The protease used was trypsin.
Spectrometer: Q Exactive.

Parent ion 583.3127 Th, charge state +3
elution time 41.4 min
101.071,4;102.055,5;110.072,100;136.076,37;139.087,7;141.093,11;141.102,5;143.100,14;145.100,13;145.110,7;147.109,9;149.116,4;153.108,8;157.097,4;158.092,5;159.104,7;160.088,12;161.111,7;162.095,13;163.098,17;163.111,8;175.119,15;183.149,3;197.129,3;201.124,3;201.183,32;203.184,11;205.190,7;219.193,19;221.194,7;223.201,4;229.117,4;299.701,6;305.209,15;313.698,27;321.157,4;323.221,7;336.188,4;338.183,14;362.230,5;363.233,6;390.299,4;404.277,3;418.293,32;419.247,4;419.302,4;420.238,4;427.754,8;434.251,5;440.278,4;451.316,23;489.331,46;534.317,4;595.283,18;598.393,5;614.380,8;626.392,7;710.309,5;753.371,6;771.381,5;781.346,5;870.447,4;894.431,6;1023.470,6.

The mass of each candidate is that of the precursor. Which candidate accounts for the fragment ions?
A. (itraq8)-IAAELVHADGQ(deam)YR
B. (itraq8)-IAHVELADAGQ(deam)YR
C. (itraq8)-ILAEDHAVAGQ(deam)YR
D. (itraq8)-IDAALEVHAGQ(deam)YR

B; (itraq8)-IAHVELADAGQ(deam)YR.

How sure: 0.98
Interpreted peaks: 110.072 (Imm-H), 489.331 (b2), 136.076 (Imm-Y), 418.293 (b1), 313.698 (b3^2), 595.283 (y5), 305.209 (whole tag), 175.119 (y1), 338.183 (y2), 427.754 (b5^2), 626.392 (b3), 1023.470 (y9), 363.233 (b4^2), 894.431 (y8), 781.346 (y7), 710.309 (y6), 158.092 (y1-NH3), 102.055 (Imm-E), 598.393 (a3), 390.299 (a1), 321.157 (y2-NH3), 229.117 (VE internal), 201.124 (VE-CO internal)